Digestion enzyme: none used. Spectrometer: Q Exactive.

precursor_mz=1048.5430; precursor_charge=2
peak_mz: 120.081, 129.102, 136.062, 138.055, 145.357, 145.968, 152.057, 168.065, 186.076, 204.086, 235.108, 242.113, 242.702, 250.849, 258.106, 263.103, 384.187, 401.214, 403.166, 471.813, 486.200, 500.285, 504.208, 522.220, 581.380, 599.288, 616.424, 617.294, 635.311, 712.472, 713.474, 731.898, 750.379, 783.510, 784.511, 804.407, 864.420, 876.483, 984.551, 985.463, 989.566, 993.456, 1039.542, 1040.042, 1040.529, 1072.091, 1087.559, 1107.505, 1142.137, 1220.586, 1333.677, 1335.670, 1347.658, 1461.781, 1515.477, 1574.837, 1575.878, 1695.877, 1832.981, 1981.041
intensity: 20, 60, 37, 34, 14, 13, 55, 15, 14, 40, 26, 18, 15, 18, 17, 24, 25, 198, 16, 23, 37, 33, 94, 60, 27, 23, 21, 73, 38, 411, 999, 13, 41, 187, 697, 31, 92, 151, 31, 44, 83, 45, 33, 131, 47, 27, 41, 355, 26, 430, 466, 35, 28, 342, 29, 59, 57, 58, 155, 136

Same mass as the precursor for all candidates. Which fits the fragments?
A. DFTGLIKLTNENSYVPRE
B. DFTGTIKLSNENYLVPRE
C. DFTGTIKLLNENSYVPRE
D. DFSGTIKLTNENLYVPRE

C, that is, DFTGTIKLLNENSYVPRE. Matched b and y ions stand at 10 for A, 12 for B, 16 for C and 5 for D.

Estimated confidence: 99%
Fragment matches: {"Imm-F": 120.081, "a2": 235.108, "b2": 263.103, "y3-NH3": 384.187, "y3": 401.214, "b4-H2O": 403.166, "y4": 500.285, "b5-H2O": 504.208, "b5": 522.220, "b6-H2O": 617.294, "b6": 635.311, "y6": 750.379, "y7": 864.420, "b8": 876.483, "b9": 989.566, "y8": 993.456, "precursor-H2O++": 1039.542, "y9": 1107.505, "y10": 1220.586, "y11": 1333.677, "y12": 1461.781, "b15": 1695.877, "y17": 1981.041}